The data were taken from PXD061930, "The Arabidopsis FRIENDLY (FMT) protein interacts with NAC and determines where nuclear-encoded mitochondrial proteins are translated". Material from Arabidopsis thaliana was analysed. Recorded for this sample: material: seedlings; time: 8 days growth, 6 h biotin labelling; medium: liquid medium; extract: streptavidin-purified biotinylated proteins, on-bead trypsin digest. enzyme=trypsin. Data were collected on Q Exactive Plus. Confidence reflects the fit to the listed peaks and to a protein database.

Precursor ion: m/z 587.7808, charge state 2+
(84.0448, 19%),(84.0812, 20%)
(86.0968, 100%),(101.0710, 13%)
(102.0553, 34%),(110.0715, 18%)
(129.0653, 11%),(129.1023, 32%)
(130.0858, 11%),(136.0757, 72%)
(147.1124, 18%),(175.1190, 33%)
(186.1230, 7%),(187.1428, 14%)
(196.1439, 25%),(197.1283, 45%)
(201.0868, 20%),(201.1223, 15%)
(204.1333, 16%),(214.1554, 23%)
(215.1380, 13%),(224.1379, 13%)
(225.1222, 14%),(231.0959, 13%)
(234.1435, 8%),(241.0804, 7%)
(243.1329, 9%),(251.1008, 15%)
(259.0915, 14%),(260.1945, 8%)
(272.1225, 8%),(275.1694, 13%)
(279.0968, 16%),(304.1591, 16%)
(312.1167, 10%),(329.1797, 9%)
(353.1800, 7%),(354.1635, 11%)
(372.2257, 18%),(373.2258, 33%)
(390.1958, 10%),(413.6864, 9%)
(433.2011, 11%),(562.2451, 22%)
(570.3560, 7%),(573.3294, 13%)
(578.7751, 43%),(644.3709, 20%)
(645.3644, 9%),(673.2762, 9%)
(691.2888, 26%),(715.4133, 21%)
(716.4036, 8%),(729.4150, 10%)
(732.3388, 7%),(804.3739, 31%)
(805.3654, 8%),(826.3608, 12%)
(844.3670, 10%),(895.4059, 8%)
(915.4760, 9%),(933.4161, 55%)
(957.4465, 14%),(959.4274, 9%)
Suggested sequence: QIELEEEER [0.99]
Formula: C48H79N13O21 | Calculated monoisotopic mass: 1173.5513 Da | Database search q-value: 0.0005 | Neutral mass: 1173.547 Da | Residues whose order the peaks leave open: Q1-I2
What each peak is: immonium E-H2O = 84.0448, immonium L/I = 86.0968, a(1) = 101.0710, immonium E = 102.0553, y(1) = 175.1190, a(2) = 214.1554, b(2)-H2O = 224.1379, b(2)-NH3 = 225.1222, y(2) = 304.1591, b(3)-H2O = 353.1800, b(3)-NH3 = 354.1635, y(3) = 433.2011, y(4) = 562.2451, prec-H2O^2 = 578.7751, y(5)-H2O = 673.2762, y(5) = 691.2888, y(6) = 804.3739, y(7) = 933.4161